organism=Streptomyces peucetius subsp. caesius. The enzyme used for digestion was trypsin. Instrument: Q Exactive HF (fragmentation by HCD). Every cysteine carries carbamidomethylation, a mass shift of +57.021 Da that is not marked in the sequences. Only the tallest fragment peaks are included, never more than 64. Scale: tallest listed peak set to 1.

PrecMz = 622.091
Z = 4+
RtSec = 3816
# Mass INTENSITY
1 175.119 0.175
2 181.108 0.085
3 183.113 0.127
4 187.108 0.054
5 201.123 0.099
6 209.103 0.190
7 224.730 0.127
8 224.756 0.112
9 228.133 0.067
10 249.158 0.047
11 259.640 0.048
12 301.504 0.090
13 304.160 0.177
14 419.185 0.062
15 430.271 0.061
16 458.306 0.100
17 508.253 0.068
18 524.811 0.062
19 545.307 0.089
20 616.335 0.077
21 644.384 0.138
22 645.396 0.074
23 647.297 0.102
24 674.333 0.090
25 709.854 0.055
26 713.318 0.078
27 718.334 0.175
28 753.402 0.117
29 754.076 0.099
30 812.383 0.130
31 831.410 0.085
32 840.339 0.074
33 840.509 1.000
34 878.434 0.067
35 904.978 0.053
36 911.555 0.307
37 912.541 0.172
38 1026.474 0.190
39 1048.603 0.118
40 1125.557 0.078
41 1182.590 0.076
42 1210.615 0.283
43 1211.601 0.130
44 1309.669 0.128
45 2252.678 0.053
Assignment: GAVSARPGEDVVDLAHAPVWGLLR
Posterior probability: 90%
Modifications: none | Molecular formula: C111H177N33O32 | Calculated monoisotopic mass: 2484.3237 Da | Matched intensity: 37% | Precursor neutral mass: 2484.335 Da | Residues whose order the peaks leave open: G1-V3, S4-P7, G8-A15, P18-V19, G21-L23
Peak assignments: 175.119 = y1; 228.133 = b3; 458.306 = y4; 524.811 = y9^2+; 616.335 = y17^3+; 644.384 = y5; 753.402 = y21^3+; 840.509 = y7; 911.555 = y8; 1048.603 = y9